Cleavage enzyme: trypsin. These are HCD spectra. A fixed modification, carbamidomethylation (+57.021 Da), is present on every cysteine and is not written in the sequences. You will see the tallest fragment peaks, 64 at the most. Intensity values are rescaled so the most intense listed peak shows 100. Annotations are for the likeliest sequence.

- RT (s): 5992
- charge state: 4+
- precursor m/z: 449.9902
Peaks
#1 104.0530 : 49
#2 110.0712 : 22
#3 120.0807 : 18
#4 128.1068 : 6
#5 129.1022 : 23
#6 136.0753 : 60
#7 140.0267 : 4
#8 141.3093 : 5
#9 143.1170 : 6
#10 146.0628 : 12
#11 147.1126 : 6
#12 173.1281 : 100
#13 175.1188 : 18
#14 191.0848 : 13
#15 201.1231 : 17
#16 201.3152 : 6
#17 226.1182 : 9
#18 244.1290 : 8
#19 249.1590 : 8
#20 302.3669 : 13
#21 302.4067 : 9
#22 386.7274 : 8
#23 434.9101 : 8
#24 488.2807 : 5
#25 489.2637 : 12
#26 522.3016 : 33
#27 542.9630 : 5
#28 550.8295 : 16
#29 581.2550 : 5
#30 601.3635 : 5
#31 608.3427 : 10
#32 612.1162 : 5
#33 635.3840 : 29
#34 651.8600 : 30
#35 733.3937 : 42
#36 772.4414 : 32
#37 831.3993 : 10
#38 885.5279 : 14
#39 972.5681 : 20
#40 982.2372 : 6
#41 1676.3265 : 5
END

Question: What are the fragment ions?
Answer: 104.0530 [imm. M]; 110.0712 [imm. H]; 120.0807 [imm. F]; 136.0753 [imm. Y]; 173.1281 [internal SI-CO]; 175.1188 [y1]; 191.0848 [a2]; 201.1231 [internal SI]; 244.1290 [internal DK]; 386.7274 [y6++]; 434.9101 [y11+++]; 489.2637 [y12+++]; 522.3016 [y4]; 550.8295 [y9++]; 608.3427 [y10++]; 635.3840 [y5]; 651.8600 [y11++]; 733.3937 [y12++]; 772.4414 [y6]; 885.5279 [y7]; 972.5681 [y8]

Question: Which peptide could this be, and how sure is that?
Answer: MSIYSDKSIHLSFLR [almost certain, 99%]